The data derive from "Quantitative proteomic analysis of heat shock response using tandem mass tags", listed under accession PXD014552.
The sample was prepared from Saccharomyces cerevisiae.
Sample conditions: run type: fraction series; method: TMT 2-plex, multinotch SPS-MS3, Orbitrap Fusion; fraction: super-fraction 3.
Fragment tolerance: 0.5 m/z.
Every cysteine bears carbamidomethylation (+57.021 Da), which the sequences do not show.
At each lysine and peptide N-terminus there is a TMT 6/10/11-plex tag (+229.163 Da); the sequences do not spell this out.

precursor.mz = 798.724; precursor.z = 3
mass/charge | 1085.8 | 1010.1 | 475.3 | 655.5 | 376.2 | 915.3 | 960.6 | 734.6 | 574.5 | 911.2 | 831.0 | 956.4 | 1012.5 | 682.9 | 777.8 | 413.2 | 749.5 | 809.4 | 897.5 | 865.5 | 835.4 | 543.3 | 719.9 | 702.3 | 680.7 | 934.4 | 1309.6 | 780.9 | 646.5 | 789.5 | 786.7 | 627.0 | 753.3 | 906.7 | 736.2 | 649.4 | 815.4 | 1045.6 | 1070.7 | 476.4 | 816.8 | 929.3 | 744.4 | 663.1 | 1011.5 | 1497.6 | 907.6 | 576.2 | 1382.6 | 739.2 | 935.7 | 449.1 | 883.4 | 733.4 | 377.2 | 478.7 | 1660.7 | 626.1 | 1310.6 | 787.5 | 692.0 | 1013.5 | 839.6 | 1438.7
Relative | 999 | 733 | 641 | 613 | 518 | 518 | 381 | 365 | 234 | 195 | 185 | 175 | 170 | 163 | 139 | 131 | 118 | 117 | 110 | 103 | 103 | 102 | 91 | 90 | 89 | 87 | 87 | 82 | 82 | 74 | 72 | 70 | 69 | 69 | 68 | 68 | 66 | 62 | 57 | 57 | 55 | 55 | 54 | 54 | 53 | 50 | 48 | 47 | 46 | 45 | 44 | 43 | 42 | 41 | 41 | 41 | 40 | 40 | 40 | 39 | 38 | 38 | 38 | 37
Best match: STCACFEPSLDYCVVK - very high, 99%
Protein match: Multifunctional protein URA2 (URA2, P07259)
Location: 768-783
Species: Saccharomyces cerevisiae
Precursor neutral mass: 2393.150 Da
Order not shown by the fragments: S1-A4, P8-L10
Explained peaks: {"y1": 376.2, "y1 M+1": 377.2, "y2": 475.3, "y2 M+1": 476.4, "b7 2+": 543.3, "y3": 574.5, "y9-H2O 2+": 646.5, "b4": 649.4, "y9 2+": 655.5, "b10-H2O 2+": 682.9, "b10 2+": 692.0, "y10 2+": 719.9, "y4": 734.6, "b11 2+": 749.5, "b5": 809.4, "b12 2+": 831.0, "y5": 897.5, "b13 2+": 911.2, "b6": 956.4, "b14 2+": 960.6, "b15 2+": 1010.1, "y6": 1012.5, "y6 M+1": 1013.5, "y9": 1309.6, "y9 M+1": 1310.6, "b10": 1382.6, "y10": 1438.7, "b11": 1497.6, "b12": 1660.7}